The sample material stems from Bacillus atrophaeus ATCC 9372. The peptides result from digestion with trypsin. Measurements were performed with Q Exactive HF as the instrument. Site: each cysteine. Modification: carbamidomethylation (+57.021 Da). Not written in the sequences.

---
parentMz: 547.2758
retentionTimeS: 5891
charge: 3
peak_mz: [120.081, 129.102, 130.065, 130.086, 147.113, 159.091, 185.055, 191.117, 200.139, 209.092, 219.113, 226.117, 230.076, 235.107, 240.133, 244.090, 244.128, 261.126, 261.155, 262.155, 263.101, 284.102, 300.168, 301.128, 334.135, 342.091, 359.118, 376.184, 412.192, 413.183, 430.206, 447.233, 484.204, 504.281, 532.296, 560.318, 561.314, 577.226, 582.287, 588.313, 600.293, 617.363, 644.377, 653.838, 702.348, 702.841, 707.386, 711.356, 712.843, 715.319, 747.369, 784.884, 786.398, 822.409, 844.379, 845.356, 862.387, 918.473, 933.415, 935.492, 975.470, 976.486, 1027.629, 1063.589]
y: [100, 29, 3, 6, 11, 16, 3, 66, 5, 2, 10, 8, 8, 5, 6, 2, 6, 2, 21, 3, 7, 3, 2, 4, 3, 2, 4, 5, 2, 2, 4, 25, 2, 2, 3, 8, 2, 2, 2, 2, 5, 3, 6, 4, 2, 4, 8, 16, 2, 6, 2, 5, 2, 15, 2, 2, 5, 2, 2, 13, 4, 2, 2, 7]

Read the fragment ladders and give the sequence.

Precursor m/z 547.2758, charge 3+, neutral mass 1638.806 Da.

y series read C-terminus first; origin at water plus a proton (19.018):
y1 147.113: +128.095 = K
y2 261.155: +114.042 = N
y3 447.233: +186.078 = W
y4 560.318: +113.085 = L/I
y5 707.386: +147.068 = F
y6 822.409: +115.023 = D
y7 935.492: +113.083 = L/I
y8 1063.589: +128.097 = K
Last y ion to whole peptide (MH+): 576.22 = a gap of unknown composition

Reading the b ions from the N-terminus, with a proton (1.007) as the start:
b2 219.113: +218.106 = a gap, perhaps A + F
b3 334.135: +115.022 = D
b5 577.226: +243.091 = a gap, perhaps D + Q, or E + N, or G + W
b 933.415: +356.189 = a gap of unknown composition

From these steps alone: [218.106]D[243.091]KLDFLWNK. Each L may be isoleucine.

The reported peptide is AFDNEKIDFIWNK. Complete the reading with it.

Gap 218.106 -> AF (218.106)
Gap 243.091 -> NE (243.086)
The whole peptide comes to 1638.804 Da, against 1638.806 measured.

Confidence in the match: 0.99
Peak labels:
120.08  immonium F
129.10  y1-18
130.09  y1-17
147.11  y1
159.09  immonium W
191.12  a2
219.11  b2
230.08  internal DN
235.11  internal FD-28
244.09  internal NE
244.13  y2-17
261.16  y2
263.10  internal FD
300.17  internal IW
301.13  internal WN
334.14  b3
359.12  internal DNE
376.18  internal IDF
430.21  y3-17
447.23  y3
504.28  internal KIDF
532.30  y8^2
560.32  y4
577.23  b5
588.31  y9-17^2
653.84  y10^2
702.35  y11-18^2
702.84  y11-17^2
707.39  y5
711.36  y11^2
747.37  b12^2
784.88  y12^2
822.41  y6
918.47  y7-17
933.42  b8
935.49  y7
1063.59  y8